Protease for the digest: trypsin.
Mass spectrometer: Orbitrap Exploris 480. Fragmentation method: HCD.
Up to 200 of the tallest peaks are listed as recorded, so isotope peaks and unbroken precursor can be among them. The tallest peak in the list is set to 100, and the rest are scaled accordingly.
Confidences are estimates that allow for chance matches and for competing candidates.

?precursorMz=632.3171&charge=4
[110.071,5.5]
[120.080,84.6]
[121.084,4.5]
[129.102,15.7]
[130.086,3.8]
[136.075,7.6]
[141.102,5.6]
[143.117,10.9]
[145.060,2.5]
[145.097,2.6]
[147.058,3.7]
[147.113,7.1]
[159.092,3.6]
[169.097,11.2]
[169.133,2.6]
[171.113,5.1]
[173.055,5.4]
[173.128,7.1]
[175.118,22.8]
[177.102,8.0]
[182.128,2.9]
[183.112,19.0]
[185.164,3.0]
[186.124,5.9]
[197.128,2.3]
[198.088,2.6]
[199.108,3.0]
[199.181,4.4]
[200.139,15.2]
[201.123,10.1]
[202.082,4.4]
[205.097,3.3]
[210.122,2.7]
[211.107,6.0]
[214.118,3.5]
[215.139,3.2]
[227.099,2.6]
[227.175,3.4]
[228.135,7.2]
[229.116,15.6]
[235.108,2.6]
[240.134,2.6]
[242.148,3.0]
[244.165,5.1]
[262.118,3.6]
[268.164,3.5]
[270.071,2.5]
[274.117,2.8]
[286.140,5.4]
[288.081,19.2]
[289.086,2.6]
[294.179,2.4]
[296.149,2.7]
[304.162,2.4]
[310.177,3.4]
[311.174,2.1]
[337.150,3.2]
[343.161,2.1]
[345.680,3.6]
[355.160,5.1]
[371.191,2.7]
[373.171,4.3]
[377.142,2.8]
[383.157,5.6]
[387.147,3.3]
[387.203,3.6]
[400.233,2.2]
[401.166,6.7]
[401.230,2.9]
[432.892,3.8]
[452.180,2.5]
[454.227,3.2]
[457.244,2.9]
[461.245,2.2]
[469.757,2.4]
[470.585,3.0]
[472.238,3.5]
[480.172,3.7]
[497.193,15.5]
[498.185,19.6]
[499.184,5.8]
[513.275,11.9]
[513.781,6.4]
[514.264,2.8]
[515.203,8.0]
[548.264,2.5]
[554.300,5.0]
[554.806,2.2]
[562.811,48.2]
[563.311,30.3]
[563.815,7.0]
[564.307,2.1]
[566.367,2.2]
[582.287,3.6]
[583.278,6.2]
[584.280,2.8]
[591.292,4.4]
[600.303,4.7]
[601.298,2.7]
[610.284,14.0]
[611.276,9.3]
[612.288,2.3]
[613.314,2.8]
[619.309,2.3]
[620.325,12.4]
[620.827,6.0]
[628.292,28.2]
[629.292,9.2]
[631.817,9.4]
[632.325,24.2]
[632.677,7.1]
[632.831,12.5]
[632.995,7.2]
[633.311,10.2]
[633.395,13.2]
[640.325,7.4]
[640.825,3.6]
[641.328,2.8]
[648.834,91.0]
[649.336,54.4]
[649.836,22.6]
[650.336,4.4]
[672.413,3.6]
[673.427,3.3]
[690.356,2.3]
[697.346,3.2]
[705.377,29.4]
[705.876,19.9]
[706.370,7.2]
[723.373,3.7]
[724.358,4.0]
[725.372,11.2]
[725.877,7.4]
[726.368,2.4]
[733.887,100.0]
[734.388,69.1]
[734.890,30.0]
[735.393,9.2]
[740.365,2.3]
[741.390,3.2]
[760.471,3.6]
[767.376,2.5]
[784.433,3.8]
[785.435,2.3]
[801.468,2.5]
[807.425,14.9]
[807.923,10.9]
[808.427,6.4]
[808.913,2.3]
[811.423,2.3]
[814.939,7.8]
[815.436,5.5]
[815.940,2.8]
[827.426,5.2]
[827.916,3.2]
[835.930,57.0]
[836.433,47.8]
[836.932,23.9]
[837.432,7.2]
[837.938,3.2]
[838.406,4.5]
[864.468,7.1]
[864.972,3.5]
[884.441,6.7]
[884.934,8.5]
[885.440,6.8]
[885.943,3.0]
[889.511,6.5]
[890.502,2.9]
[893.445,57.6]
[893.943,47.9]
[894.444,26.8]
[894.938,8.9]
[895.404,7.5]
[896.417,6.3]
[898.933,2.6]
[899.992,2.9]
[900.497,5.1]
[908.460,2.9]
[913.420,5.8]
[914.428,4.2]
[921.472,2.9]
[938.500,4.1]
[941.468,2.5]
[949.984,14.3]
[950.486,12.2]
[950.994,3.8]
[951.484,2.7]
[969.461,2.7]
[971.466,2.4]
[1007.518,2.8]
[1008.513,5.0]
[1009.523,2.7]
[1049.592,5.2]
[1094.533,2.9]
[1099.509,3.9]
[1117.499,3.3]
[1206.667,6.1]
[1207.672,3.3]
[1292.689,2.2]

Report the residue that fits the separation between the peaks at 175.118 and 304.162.
Difference 129.044, in line with glutamate (E) (residue mass 129.043).

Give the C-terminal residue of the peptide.
Arginine (R)

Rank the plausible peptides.
QVGDDIIDGFGLGDVSHEVIRER
Estimated probability: 99%
Also possible: n/a

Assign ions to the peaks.
175.118 y1
304.162 y2
672.413 y5
401.230 y6^2
938.500 y7
469.757 y7^2
513.275 y8^2
562.811 y9^2
620.325 y10^2
648.834 y11^2
432.892 y11^3
705.377 y12^2
470.585 y12^3
733.887 y13^2
807.425 y14^2
835.930 y15^2
893.445 y16^2
949.984 y17^2
600.303 y22^4
228.135 b2
515.203 b5
628.292 b6
913.420 b9
1117.499 b11
784.433 y6-NH3
461.245 y7-NH3^2
1008.513 y8-NH3
554.300 y9-NH3^2
640.325 y11-NH3^2
725.372 y13-NH3^2
827.426 y15-NH3^2
884.441 y16-H2O^2
884.934 y16-NH3^2
941.468 y17-NH3^2
210.122 b2-H2O
211.107 b2-NH3
383.157 b4-NH3
497.193 b5-H2O
498.185 b5-NH3
610.284 b6-H2O
723.373 b7-H2O
724.358 b7-NH3
895.404 b9-H2O
1099.509 b11-H2O
200.139 a2
143.117 int GL-CO
145.060 int GD-CO
171.113 int GL
173.055 int GD
177.102 int GF-CO
199.181 int II-CO
201.123 int DI-CO
205.097 int GF
227.175 int II
229.116 int DI
262.118 int GFG
286.140 int IDG
288.081 int GDD
343.161 int GLGD
377.142 int DGFG
387.147 int VGDD
401.166 int GDDI
110.071 imm. H
120.080 imm. F
121.084 imm. F isotope
289.086 int GDD isotope
499.184 b5-NH3 isotope
513.781 y8^2 isotope
554.806 y9-NH3^2 isotope
563.311 y9^2 isotope
563.815 y9^2 2nd isotope
620.827 y10^2 isotope
629.292 b6 isotope
640.825 y11-NH3^2 isotope
641.328 y11-NH3^2 2nd isotope
649.336 y11^2 isotope
649.836 y11^2 2nd isotope
650.336 y11^2 3rd isotope
705.876 y12^2 isotope
725.877 y13-NH3^2 isotope
734.388 y13^2 isotope
734.890 y13^2 2nd isotope
735.393 y13^2 3rd isotope
785.435 y6-NH3 isotope
807.923 y14^2 isotope
808.427 y14^2 2nd isotope
836.433 y15^2 isotope
836.932 y15^2 2nd isotope
837.432 y15^2 3rd isotope
885.440 y16-NH3^2 isotope
885.943 y16-NH3^2 2nd isotope
893.943 y16^2 isotope
894.444 y16^2 2nd isotope
894.938 y16^2 3rd isotope
914.428 b9 isotope
950.486 y17^2 isotope
950.994 y17^2 2nd isotope
1009.523 y8-NH3 isotope